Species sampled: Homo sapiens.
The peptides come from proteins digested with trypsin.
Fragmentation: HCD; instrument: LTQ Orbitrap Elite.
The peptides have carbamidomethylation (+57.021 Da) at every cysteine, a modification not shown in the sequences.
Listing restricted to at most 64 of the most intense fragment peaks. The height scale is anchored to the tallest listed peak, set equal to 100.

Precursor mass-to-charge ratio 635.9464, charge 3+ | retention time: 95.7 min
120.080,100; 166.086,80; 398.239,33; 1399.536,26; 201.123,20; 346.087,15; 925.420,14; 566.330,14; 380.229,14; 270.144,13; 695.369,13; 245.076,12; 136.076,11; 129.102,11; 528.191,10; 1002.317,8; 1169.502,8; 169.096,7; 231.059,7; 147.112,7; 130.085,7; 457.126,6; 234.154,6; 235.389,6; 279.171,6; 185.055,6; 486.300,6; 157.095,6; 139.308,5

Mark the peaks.
166.086 = y1, 279.171 = y2, 398.239 = b4, 566.330 = b6, 695.369 = b7, 925.420 = b9, 1169.502 = b11, 1399.536 = b13, 380.229 = b4-H2O, 169.096 = PA internal, 231.059 = DD internal, 245.076 = ED internal, 270.144 = PAT internal, 346.087 = DDD internal, 528.191 = PAEDD internal, 120.080 = imm. F

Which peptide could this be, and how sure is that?
KPATPAEDDEDDDIDLF
Estimated confidence: firm, 99%
Alternative assignments: n/a

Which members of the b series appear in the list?
b4, b6, b7, b9, b11 and b13.

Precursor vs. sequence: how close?
By calculation the m/z is 635.9461, which means an error of +0.5 ppm.

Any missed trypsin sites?
None were missed.